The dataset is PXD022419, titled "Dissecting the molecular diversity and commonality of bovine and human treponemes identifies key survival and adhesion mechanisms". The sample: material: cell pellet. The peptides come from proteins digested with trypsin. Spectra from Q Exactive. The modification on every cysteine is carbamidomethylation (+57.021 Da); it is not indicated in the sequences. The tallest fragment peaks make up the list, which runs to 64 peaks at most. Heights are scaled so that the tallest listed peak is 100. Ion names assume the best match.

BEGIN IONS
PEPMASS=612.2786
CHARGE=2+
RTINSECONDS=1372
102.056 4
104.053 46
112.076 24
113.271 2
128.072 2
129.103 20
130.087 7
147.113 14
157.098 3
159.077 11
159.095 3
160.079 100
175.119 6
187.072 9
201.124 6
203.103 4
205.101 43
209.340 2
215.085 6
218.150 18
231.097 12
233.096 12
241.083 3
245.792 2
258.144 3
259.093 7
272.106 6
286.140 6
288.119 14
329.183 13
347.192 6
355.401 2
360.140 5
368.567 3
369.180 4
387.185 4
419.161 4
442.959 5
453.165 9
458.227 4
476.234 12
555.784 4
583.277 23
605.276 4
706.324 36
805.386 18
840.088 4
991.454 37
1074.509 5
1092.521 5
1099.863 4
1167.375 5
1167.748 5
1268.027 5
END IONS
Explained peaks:
102.06	immonium E
104.05	immonium M
129.10	y_1-H2O
130.09	y_1-NH3
147.11	y_1
159.08	int. TG
187.07	int. GE
201.12	y_2-NH3
203.10	int. TE-CO
205.10	a_2
215.09	b_2-H2O
218.15	y_2
231.10	int. TE
233.10	b_2
241.08	int. EE-H2O
259.09	int. EE
272.11	b_3-H2O
286.14	int. GEV
288.12	int. TGE
329.18	y_3-H2O
347.19	y_3
360.14	int. TEE
387.19	int. TGEV
419.16	b_4
458.23	y_4-H2O
476.23	y_4
605.28	y_5
706.32	y_6
805.39	y_7
991.45	y_9
1074.51	y_10-H2O
1092.52	y_10
Best candidate: MTGEVTEEEAK
Est. probability: 99%
Could also be: none
Chemical formula: C49H82N12O22S; Precursor mass error: +3.2 ppm; Bond coverage: 9 of 10; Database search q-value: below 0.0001; Protein match: Bifunctional oligoribonuclease/PAP phosphatase NrnA (FUT82_07670, A0A0B7H026); Observed mass: 1222.543 Da; Order not fixed by the main ion series: G3-E4